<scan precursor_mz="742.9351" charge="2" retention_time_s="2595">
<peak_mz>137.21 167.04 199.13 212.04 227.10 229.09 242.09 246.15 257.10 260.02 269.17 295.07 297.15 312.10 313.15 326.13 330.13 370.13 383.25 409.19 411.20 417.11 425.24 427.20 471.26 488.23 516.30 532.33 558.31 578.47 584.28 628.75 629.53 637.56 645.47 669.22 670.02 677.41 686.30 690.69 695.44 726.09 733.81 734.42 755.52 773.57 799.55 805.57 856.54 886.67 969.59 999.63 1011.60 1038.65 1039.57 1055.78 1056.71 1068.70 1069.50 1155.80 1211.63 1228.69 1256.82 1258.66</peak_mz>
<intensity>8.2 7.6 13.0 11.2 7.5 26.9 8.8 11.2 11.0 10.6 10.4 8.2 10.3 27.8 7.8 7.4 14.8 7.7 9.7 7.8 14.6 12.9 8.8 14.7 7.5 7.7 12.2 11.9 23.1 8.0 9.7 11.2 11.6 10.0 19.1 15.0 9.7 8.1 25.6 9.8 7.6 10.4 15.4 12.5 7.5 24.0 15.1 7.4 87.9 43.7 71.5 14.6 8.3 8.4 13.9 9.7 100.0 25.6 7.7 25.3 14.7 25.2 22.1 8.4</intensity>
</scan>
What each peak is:
  532.33 y4
  645.47 y5 +L
  773.57 y6 +Q
  886.67 y7 +I
  999.63 y8 +L
  1056.71 y9 +G
  1155.80 y10 +V
  578.47 y10 2+
  1256.82 y11 +T
  686.30 y12 2+ +N
  229.09 b2 +NN
  330.13 b3 +T
  137.21 y1-H2O
  755.52 y6-H2O
  212.04 b2-NH3
  312.10 b3-H2O
  411.20 b4-H2O
  695.44 b7-NH3
  733.81 prec-H2O 2+
Call: NNTVGLIQLNR(+10)PK(+8) [0.99]
PTMs: a heavy SILAC label on R11 and a heavy SILAC label on K13; Theoretical neutral mass: 1483.8590 Da; Precursor error: -2.2 ppm; Backbone bonds with an ion: 9 of 12; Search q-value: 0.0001; Taxon: Homo sapiens; Precursor neutral mass: 1483.856 Da; Residues whose order the peaks leave open: N10-K13

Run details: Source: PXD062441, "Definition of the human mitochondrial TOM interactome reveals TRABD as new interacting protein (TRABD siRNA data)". In terms of species, the sample is from Homo sapiens. Sample conditions: strain: HEK293 Flp-In T-REx; material: whole cell lysate; medium: SILAC DMEM high glucose with 10% dialyzed FBS; time: 72 h after siRNA transfection; silac mix: TRABD siRNA versus non-targeting siRNA. Proteins were cut into peptides with trypsin. Instrument used: Orbitrap Ascend. Fragmentation used: HCD. MS2 resolution: low (0.5 m/z tolerance).